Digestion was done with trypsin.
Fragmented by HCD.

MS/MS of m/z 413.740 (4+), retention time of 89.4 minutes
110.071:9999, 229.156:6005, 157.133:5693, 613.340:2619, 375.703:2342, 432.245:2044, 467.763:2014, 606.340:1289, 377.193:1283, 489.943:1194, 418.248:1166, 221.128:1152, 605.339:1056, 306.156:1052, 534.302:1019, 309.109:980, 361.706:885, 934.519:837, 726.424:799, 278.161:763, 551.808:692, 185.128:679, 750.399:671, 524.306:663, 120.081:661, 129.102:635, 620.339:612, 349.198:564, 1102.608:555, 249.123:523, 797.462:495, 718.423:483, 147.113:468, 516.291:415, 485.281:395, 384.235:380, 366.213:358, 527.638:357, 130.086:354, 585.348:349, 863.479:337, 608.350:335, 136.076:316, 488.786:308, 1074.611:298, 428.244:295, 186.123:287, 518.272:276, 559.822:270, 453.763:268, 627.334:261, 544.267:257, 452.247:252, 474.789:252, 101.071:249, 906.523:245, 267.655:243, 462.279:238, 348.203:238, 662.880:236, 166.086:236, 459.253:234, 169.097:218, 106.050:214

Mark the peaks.
229.156: y2
366.213: y3
534.302: y5
267.655: y5^2+
605.339: y6
718.423: y7
428.244: y8^2+
489.943: y14^3+
527.638: y15^3+
185.128: b2
797.462: b8
934.519: b9
467.763: b9^2+
524.306: b10^2+
559.822: b11^2+
608.350: b12^2+
348.203: y3-18
459.253: b9-17^2+
157.133: a2
906.523: a9
169.097: int. AP
306.156: int. PAH
377.193: int. APAH
101.071: Q immonium
110.071: H immonium

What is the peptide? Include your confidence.
AISRAGLQHLAPAHPL (firm, 99%)

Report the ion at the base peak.
The signal at m/z 110.071 is annotated H immonium: the immonium ion of histidine.

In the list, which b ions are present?
b2, b8, b9, b10, b11 and b12.

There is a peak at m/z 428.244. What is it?
The annotation at m/z 428.244 is y8^2+, which stands for the last 8 residues (HLAPAHPL), charge 2+.